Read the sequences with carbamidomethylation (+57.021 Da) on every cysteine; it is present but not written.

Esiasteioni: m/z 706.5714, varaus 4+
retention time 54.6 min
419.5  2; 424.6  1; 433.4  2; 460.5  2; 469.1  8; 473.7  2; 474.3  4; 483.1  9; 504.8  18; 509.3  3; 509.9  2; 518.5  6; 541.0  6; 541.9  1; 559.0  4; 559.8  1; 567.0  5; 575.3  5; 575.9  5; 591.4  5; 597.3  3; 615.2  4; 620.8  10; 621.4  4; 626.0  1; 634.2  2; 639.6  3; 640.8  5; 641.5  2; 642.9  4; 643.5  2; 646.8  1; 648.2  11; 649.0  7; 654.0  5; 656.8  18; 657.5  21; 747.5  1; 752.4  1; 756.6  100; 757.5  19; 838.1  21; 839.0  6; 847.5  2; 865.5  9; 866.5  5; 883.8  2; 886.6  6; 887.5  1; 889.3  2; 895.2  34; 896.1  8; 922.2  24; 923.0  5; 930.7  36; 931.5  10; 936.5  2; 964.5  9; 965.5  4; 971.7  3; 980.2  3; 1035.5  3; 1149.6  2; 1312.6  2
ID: SANLHGGDLVANYPYDETRSGSAHEY
Estimated probability: 0.90
Not ruled out: none in contention
PTMs: none | Chemical formula: C121H175N35O44 | Theoretical neutral mass: 2822.2532 Da | Explained intensity: 55% | Bond coverage: 5 of 25 | Species: Homo sapiens
Peaks accounted for: 433.4 (b9^2) | 483.1 (b10^2) | 518.5 (b11^2) | 575.3 (b12^2) | 620.8 (y16^3) | 656.8 (b13^2) | 756.6 (y13^2) | 838.1 (y14^2) | 847.5 (b9-18) | 865.5 (b9) | 866.5 (b9 iso1) | 895.2 (y15^2) | 930.7 (y16^2) | 936.5 (a10) | 964.5 (b10) | 965.5 (b10 iso1) | 980.2 (y17^2) | 1035.5 (b11) | 1312.6 (b13)

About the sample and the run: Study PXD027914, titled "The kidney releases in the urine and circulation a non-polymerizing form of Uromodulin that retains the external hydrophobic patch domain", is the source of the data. Derived from Homo sapiens. Experimental condition: method: Orbitrap Fusion Lumos, chymotrypsin digest, CID. Enzyme used for proteolysis: chymotrypsin. Fragmentation mode: CID. MS2 resolution: low (0.5 m/z tolerance).